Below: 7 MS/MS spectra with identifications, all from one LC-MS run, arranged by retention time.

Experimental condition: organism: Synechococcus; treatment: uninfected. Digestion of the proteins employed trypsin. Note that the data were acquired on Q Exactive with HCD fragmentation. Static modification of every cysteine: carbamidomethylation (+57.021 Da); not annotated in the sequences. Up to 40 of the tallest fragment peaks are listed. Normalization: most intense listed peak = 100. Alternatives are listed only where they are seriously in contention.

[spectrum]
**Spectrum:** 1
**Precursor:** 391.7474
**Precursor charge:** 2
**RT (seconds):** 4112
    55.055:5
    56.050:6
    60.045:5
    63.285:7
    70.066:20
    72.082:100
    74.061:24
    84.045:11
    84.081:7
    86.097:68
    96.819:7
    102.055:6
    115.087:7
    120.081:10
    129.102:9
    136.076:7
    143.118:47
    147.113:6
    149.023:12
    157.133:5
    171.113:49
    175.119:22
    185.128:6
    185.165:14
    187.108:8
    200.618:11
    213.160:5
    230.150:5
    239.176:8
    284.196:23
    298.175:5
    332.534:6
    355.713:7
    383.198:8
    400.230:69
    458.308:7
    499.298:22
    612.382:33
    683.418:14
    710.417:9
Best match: VALVPQR [high]
PTMs: none
Molecular formula: C35H63N11O9
Explained intensity: 73%
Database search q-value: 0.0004
Peak assignments:
| m/z | ion |
|---|---|
| 175.119 | y1 |
| 400.230 | y3 |
| 499.298 | y4 |
| 612.382 | y5 |
| 683.418 | y6 |
| 171.113 | b2 |
| 284.196 | b3 |
| 143.118 | a2 |
| 157.133 | internal AL-28 |
| 185.128 | internal AL |
| 185.165 | internal LV-28 |
| 213.160 | internal LV |
| 70.066 | imm. P |
| 72.082 | imm. V |
| 84.045 | imm. Q-17 |
| 86.097 | imm. L/I |

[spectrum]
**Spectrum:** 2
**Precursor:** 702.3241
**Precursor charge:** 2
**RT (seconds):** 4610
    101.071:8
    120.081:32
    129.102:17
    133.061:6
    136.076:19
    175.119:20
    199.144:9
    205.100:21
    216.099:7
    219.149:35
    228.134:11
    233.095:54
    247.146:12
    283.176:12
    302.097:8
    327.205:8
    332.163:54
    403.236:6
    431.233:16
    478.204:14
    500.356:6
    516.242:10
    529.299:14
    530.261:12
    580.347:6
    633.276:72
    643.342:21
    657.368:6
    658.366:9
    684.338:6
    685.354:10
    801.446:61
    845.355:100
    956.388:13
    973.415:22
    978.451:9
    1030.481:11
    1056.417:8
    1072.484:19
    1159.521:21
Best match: TMVVQPDPSGGCR [high]
PTMs: only the fixed ones
Molecular formula: C56H94N18O20S2
Explained intensity: 56%
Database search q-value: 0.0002
Peak assignments:
| m/z | ion |
|---|---|
| 175.119 | y1 |
| 633.276 | y6 |
| 845.355 | y8 |
| 973.415 | y9 |
| 1072.484 | y10 |
| 233.095 | b2 |
| 332.163 | b3 |
| 431.233 | b4 |
| 956.388 | y9-17 |
| 478.204 | y9-18^2 |
| 205.100 | a2 |
| 403.236 | a4 |
| 199.144 | internal VV |
| 228.134 | internal VQ |
| 327.205 | internal VVQ |
| 101.071 | imm. Q |

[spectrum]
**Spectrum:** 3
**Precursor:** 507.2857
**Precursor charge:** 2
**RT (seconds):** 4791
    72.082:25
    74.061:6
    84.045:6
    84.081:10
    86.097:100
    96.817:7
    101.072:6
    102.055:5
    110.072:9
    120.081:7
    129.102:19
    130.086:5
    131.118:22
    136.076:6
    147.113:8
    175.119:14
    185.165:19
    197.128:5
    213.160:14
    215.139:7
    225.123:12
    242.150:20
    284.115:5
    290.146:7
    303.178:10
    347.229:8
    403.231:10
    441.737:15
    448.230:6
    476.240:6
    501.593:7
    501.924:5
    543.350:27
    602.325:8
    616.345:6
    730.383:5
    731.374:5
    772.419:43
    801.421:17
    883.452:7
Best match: LQGGDPVSLK [fairly high]
PTMs: none
Molecular formula: C44H76N12O15
Explained intensity: 60%
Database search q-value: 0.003
Peak assignments:
| m/z | ion |
|---|---|
| 147.113 | y1 |
| 347.229 | y3 |
| 543.350 | y5 |
| 772.419 | y8 |
| 242.150 | b2 |
| 129.102 | y1-18 |
| 130.086 | y1-17 |
| 883.452 | y9-17 |
| 441.737 | y9-18^2 |
| 225.123 | b2-17 |
| 197.128 | internal PV |
| 72.082 | imm. V |
| 84.045 | imm. Q-17 |
| 84.081 | imm. K-17 |
| 86.097 | imm. L/I |
| 101.072 | imm. Q |

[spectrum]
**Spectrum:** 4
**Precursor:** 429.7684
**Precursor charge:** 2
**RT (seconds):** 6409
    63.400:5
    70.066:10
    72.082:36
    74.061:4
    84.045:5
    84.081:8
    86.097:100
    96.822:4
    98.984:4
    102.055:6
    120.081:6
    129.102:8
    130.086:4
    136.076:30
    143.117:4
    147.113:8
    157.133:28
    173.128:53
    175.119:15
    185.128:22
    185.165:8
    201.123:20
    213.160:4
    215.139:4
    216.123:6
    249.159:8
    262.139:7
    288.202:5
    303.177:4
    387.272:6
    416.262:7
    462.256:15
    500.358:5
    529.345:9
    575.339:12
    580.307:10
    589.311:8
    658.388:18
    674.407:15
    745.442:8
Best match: LAVISIDK [high]
PTMs: none
Molecular formula: C39H71N9O12
Explained intensity: 66%
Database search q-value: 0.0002
Peak assignments:
| m/z | ion |
|---|---|
| 147.113 | y1 |
| 262.139 | y2 |
| 462.256 | y4 |
| 575.339 | y5 |
| 674.407 | y6 |
| 745.442 | y7 |
| 185.128 | b2 |
| 129.102 | y1-18 |
| 130.086 | y1-17 |
| 157.133 | a2 |
| 173.128 | internal IS-28 |
| 185.165 | internal VI-28 |
| 201.123 | internal IS |
| 213.160 | internal VI |
| 72.082 | imm. V |
| 84.081 | imm. K-17 |
| 86.097 | imm. L/I |

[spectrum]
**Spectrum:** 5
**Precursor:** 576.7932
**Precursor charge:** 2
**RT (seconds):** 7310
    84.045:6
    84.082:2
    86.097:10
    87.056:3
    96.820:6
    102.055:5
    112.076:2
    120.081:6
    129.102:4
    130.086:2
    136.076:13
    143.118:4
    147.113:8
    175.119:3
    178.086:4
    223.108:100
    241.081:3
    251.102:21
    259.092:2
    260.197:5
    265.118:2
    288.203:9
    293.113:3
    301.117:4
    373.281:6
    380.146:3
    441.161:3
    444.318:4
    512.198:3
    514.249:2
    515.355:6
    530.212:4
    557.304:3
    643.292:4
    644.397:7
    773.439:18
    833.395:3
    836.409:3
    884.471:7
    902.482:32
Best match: SYEEEAALLK [high]
PTMs: none
Molecular formula: C51H81N11O19
Explained intensity: 81%
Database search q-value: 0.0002
Peak assignments:
| m/z | ion |
|---|---|
| 147.113 | y1 |
| 260.197 | y2 |
| 373.281 | y3 |
| 444.318 | y4 |
| 515.355 | y5 |
| 644.397 | y6 |
| 773.439 | y7 |
| 902.482 | y8 |
| 251.102 | b2 |
| 380.146 | b3 |
| 129.102 | y1-18 |
| 130.086 | y1-17 |
| 884.471 | y8-18 |
| 223.108 | a2 |
| 241.081 | internal EE-18 |
| 259.092 | internal EE |
| 265.118 | internal YE-28 |
| 293.113 | internal YE |
| 84.045 | imm. E-18 |
| 84.082 | imm. K-17 |
| 86.097 | imm. L/I |
| 102.055 | imm. E |
| 136.076 | imm. Y |

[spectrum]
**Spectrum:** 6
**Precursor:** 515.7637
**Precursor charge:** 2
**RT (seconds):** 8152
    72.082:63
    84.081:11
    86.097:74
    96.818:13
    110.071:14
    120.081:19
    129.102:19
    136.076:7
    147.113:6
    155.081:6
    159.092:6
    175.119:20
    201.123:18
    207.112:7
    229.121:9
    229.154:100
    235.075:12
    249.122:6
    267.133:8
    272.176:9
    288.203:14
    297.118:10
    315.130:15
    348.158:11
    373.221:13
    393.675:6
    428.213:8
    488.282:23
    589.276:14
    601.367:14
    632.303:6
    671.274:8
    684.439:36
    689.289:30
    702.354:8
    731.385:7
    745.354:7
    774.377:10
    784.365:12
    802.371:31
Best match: SFTHTDLPL [fairly high]
PTMs: none
Molecular formula: C47H71N11O15
Explained intensity: 44%
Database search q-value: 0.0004
Peak assignments:
| m/z | ion |
|---|---|
| 229.154 | y2 |
| 689.289 | b6 |
| 802.371 | b7 |
| 671.274 | b6-18 |
| 784.365 | b7-18 |
| 207.112 | a2 |
| 774.377 | a7 |
| 249.122 | internal FT |
| 86.097 | imm. L/I |
| 110.071 | imm. H |
| 120.081 | imm. F |

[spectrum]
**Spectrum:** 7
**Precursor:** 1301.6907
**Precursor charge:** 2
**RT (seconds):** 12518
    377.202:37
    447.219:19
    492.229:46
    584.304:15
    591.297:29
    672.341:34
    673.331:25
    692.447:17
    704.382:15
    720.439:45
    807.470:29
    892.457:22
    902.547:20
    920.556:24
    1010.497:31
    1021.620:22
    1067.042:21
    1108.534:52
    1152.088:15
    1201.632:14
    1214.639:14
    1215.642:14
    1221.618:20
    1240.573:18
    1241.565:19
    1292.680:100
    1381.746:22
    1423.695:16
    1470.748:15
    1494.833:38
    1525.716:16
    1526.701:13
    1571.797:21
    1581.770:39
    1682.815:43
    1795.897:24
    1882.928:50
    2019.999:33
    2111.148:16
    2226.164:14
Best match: VTVGILHSLTGTMAISESTLVDTEK [high]
PTMs: none
Molecular formula: C112H192N28O40S
Explained intensity: 68%
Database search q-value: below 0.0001
Peak assignments:
| m/z | ion |
|---|---|
| 377.202 | y3 |
| 492.229 | y4 |
| 591.297 | y5 |
| 704.382 | y6 |
| 892.457 | y8 |
| 1108.534 | y10 |
| 1221.618 | y11 |
| 1423.695 | y13 |
| 1581.770 | y15 |
| 1682.815 | y16 |
| 1795.897 | y17 |
| 1882.928 | y18 |
| 2019.999 | y19 |
| 1010.497 | y19^2 |
| 1067.042 | y20^2 |
| 1152.088 | y22^2 |
| 1201.632 | y23^2 |
| 720.439 | b7 |
| 807.470 | b8 |
| 920.556 | b9 |
| 1381.746 | b14 |
| 1494.833 | b15 |
| 2111.148 | b21 |
| 2226.164 | b22 |
| 902.547 | b9-18 |
| 692.447 | a7 |